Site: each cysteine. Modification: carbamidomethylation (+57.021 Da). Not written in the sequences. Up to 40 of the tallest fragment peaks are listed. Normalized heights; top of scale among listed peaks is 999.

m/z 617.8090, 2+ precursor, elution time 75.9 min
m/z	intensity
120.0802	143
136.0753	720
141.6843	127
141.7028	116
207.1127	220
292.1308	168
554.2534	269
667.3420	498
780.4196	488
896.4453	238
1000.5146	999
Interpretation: YAGYLLYSER
Confidence: 99%
Could also be: -
Modified residues: none | Monoisotopic mass: 1233.6030 Da | Mass error: +0.4 ppm | Source protein: Prolow-density lipoprotein receptor-related protein 1 (LRP1, Q07954) | Organism: Homo sapiens | Residues whose order the peaks leave open: Y1-A2, Y7-R10
Fragment matches:
y4	554.2534
y5 +L	667.3420
y6 +L	780.4196
y8 +GY	1000.5146
b3 +YAG	292.1308
a2	207.1127
imm. Y	136.0753

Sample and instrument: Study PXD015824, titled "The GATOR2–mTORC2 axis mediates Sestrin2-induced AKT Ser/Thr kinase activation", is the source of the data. Sample origin: Homo sapiens. Recorded for this sample: strain: HepG2; material: cell lysate; extract: anti-Flag pull-down; time: 24 h after adenovirus. The enzyme used for digestion was trypsin. Peptides were fragmented with HCD and the spectra were recorded on Orbitrap Fusion.